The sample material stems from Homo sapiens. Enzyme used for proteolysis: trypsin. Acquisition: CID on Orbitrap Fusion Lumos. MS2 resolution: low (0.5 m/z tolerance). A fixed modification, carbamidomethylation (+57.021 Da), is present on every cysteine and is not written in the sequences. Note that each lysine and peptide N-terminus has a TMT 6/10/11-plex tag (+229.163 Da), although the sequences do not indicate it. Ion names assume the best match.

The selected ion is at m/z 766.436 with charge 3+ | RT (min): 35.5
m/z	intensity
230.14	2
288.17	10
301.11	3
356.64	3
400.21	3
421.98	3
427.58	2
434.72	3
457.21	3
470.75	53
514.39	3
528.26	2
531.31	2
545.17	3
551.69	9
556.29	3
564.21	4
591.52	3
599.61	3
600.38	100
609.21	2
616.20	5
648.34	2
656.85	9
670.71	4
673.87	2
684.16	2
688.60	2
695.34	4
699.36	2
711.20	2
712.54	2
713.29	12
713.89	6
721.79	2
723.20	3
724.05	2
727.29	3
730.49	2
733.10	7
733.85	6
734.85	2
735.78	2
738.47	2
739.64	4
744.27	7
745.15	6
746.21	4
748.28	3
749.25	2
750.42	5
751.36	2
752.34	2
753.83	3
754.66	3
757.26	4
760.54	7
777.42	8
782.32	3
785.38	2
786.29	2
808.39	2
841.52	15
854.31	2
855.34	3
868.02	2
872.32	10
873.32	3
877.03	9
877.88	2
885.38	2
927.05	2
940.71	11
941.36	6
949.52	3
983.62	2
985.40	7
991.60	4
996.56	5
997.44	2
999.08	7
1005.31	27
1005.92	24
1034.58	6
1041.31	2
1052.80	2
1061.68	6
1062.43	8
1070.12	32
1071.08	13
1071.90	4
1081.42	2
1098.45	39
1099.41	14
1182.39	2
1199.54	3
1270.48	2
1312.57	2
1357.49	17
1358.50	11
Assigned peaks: 288.17 (y2 +IR); 545.17 (y4 +QE); 616.20 (y5 +A); 744.27 (y6 +Q); 872.32 (y7 +Q); 985.40 (y8 +L); 1098.45 (y9 +L); 1357.49 (y12 +SGD); 949.52 (y17++); 999.08 (y18++ +V); 301.11 (b1 +A); 400.21 (b2 +V); 457.21 (b3 +G); 556.29 (b4 +V); 712.54 (b5 +R); 470.75 (b7++ +LD); 1199.54 (b10 +SGD); 600.38 (b10++); 1312.57 (b11 +L); 656.85 (b11++); 713.29 (b12++ +L); 777.42 (b13++ +Q); 841.52 (b14++ +Q); 877.03 (b15++ +A); 1005.31 (b17++ +QE); 1062.43 (b18++ +I); 727.29 (y6-NH3); 855.34 (y7-NH3); 695.34 (b5-NH3); 873.32 (y7 isotope); 1099.41 (y9 isotope); 1358.50 (y12 isotope)
Suggested sequence: AVGVRLDSGDLLQQAQEIR
Assignment confidence: 0.99
Calculated monoisotopic mass: 2296.2702 Da; Bonds covered: 14 of 18; Protein match: Nicotinate phosphoribosyltransferase (NAPRT, Q6XQN6); Organism: Homo sapiens; Order not fixed by the main ion series: L6-D7, S8-D10, Q16-E17